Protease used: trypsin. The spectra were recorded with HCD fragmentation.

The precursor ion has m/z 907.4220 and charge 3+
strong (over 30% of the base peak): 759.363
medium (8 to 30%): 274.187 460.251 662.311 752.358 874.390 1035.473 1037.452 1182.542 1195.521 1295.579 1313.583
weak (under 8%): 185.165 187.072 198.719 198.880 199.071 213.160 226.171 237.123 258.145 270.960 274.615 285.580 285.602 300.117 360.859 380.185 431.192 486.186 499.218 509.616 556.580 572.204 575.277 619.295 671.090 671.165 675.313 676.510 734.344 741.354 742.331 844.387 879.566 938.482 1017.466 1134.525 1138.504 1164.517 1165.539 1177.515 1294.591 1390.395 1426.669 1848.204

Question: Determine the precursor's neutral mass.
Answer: Multiplying (m/z − 1.00728) by 3 gives a neutral mass of 2719.244 Da.

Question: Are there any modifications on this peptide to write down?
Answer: None to report.

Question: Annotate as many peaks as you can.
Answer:
  274.187 y2 +VR
  460.251 y4 +GE
  575.277 y5 +D
  662.311 y6 +S
  759.363 y7 +P
  380.185 y7(2+)
  874.390 y8 +D
  1037.452 y9 +Y
  1138.504 y10 +T
  1195.521 y11 +G
  1294.591 y12 +V
  187.072 b2 +EG
  752.358 b7
  1035.473 b10 +PAD
  1182.542 b11 +F
  1313.583 b12 +M
  1426.669 b13 +L
  741.354 y7-H2O
  742.331 y7-NH3
  1177.515 y11-H2O
  734.344 b7-H2O
  1017.466 b10-H2O
  1295.579 b12-H2O
  185.165 int LV-CO
  213.160 int LV
  258.145 int GLS
  300.117 int DPS
  431.192 int PADF
  486.186 int PSDGE
  675.313 int PADFML

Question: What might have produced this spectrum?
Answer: EGLSEVHPADFMLVGTYDPSDGEVR [99%]

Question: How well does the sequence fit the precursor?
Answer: The error is +0.2 ppm, given a calculated m/z of 907.4218.